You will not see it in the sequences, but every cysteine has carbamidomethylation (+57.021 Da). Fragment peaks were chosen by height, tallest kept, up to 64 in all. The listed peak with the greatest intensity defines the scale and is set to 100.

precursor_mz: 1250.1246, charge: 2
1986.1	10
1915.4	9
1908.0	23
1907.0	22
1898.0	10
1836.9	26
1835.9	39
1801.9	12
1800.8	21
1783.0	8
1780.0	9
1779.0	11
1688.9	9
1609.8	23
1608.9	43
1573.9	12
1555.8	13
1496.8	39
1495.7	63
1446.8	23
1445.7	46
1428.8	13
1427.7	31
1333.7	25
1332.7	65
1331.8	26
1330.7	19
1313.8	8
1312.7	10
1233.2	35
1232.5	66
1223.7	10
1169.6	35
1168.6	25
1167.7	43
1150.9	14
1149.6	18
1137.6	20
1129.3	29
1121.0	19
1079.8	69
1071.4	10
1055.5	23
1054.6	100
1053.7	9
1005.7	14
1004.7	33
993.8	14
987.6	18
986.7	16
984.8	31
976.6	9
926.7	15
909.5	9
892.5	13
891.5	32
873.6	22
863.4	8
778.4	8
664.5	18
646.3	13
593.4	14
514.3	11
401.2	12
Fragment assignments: y3+ at 401.2; y4+ at 514.3; b5+ at 593.4; b6-H2O+ at 646.3; b6+ at 664.5; b8+ at 778.4; a9+ at 863.4; b9-H2O+ at 873.6; b9+ at 891.5; b9+ iso1 at 892.5; y8-NH3+ or y17-H2O++ at 909.5; y8+ at 926.7; a10+ at 976.6; b10-H2O+ at 986.7; b10-NH3+ at 987.6; b10+ at 1004.7; b10+ iso1 at 1005.7; y10+ at 1054.6; y10+ iso1 at 1055.5; y20++ at 1079.8; y21++ at 1129.3; b11-H2O+ at 1149.6; b11+ at 1167.7; b11+ iso1 at 1168.6; y11+ at 1169.6; b12-H2O+ at 1312.7; b12-H2O+ iso1 at 1313.8; b12+ at 1330.7; y12+ at 1332.7; y12+ iso1 at 1333.7; b13-H2O+ at 1427.7; b13-H2O+ iso1 at 1428.8; b13+ at 1445.7; b13+ iso1 at 1446.8; y13+ at 1495.7; y13+ iso1 at 1496.8; b15-H2O+ at 1555.8; b15+ at 1573.9; y14+ at 1608.9; y14+ iso1 at 1609.8; y16+ at 1779.0; y16+ iso1 at 1780.0; b17-H2O+ at 1783.0; y17+ at 1835.9; y17+ iso1 at 1836.9; b18-NH3+ at 1898.0; y18+ at 1907.0; y18+ iso1 at 1908.0; b19+ at 1986.1
ID: EIVHNAGGLLYYDGANLNAIMDK(+8.01)
Certainty: 99%
Mods: a heavy SILAC label on K23
Chemical formula: C104[13C]6H171N27[15N]2O35S
Mass error: -0.3 ppm
Bond coverage: 14 of 22
Observed mass: 2498.235 Da

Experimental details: Origin (species): Staphylococcus aureus subsp. aureus str. Newman. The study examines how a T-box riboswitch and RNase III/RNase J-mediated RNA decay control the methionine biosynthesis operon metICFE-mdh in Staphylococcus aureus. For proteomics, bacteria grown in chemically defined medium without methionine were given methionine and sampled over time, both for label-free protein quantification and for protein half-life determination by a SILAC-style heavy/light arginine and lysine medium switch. Conditions of this sample: strain: Newman; material: cells; medium: chemically defined medium without methionine; treatment: methionine addition after methionine deprivation; dose: 10 mM methionine. The sample was digested using trypsin. Expect fragment mass errors of up to 0.5 m/z.